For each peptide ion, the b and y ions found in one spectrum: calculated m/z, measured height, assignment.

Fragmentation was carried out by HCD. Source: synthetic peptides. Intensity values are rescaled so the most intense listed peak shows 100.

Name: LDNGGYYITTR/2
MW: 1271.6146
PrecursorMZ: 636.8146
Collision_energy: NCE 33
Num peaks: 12
175.119 100 y1
229.118 35 b2
276.167 10 y2
343.161 9 b3
377.214 37 y3
490.298 52 y4
653.362 99 y5
816.425 46 y6
873.446 90 y7
930.468 69 y8
1044.511 61 y9
1159.538 47 y10

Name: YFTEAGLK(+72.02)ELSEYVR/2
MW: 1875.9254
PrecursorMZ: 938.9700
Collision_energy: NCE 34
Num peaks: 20
175.119 26 y1
274.187 7 y2
311.139 33 b2
412.187 11 b3
437.251 18 y3
541.229 3 b4
548.288 2 y8^2
566.293 11 y4
612.266 1 b5
653.325 32 y5
669.288 2 b6
766.409 32 y6
782.372 2 b7
895.452 56 y7
1095.568 69 y8
1208.652 23 y9
1265.674 100 y10
1336.711 59 y11
1465.753 23 y12
1566.801 29 y13

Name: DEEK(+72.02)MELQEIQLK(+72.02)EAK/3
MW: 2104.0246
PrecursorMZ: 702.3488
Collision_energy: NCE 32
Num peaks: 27
147.113 37 y1
218.150 44 y2
245.077 37 b2
274.158 5 y4^2
330.700 6 y5^2
347.193 35 y3
374.119 20 b3
394.729 7 y6^2
417.663 5 b6^2
451.271 9 y7^2
474.205 15 b7^2
547.309 86 y4
574.235 94 b4
602.756 1 b9^2
660.393 93 y5
705.276 35 b5
788.451 100 y6
834.319 69 b6
901.535 76 y7
947.403 31 b7
1030.578 74 y8
1075.461 6 b8
1158.636 19 y9
1204.504 28 b9
1271.721 1 y10
1400.763 2 y11
1558.730 1 b12

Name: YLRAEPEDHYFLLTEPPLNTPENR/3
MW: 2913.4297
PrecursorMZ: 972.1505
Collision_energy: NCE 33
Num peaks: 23
175.119 22 y1
289.162 6 y2
470.746 5 y8^2
515.257 5 y4
519.272 32 y9^2
556.262 67 b9^2
633.336 7 b5
637.794 60 b10^2
711.328 55 b11^2
767.870 28 b12^2
824.412 14 b13^2
843.432 4 y7
940.485 20 y8
974.458 35 b8
1037.537 100 y9
1111.517 14 b9
1166.580 21 y10
1267.628 30 y11
1274.580 3 b10
1380.712 16 y12
1493.796 10 y13
1640.864 5 y14
1877.907 3 b15